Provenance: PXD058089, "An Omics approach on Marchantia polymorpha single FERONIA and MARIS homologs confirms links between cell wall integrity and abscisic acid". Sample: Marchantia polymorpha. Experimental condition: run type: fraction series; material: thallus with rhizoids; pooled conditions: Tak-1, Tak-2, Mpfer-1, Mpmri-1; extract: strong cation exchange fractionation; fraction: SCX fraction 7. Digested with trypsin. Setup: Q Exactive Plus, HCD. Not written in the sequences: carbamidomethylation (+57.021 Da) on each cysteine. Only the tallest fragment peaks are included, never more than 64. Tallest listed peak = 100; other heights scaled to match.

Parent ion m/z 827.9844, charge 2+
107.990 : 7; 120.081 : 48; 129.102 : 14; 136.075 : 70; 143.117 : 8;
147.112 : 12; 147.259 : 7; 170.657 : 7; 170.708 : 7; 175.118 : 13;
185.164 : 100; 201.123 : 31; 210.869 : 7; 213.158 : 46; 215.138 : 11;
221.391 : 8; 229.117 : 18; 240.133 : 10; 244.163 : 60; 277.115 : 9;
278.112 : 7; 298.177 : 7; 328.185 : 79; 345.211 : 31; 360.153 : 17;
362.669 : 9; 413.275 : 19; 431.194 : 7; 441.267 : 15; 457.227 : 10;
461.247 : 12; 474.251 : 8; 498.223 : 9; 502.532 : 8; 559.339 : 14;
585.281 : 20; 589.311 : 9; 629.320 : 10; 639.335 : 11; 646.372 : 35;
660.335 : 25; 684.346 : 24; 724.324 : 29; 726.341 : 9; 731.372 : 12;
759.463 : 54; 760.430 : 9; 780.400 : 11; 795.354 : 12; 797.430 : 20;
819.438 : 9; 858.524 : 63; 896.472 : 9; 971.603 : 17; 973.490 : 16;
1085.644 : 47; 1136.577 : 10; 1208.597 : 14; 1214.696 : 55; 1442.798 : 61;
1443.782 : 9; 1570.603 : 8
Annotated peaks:
m/z 147.112: y1
m/z 244.163: y2
m/z 345.211: y3
m/z 559.339: y5
m/z 646.372: y6
m/z 759.463: y7
m/z 858.524: y8
m/z 971.603: y9
m/z 1085.644: y10
m/z 1214.696: y11
m/z 1442.798: y13
m/z 213.158: b2
m/z 328.185: b3
m/z 441.267: b4
m/z 684.346: b6
m/z 797.430: b7
m/z 129.102: y1-H2O
m/z 780.400: b7-NH3
m/z 185.164: a2
m/z 413.275: a4
m/z 201.123: internal-LS
m/z 215.138: internal-TL
m/z 229.117: internal-ID
Proposed peptide: VIDIENLVLSTLTPK [0.99]
Modifications: none
Elemental formula: C75H131N17O24
Mass error: -0.6 ppm
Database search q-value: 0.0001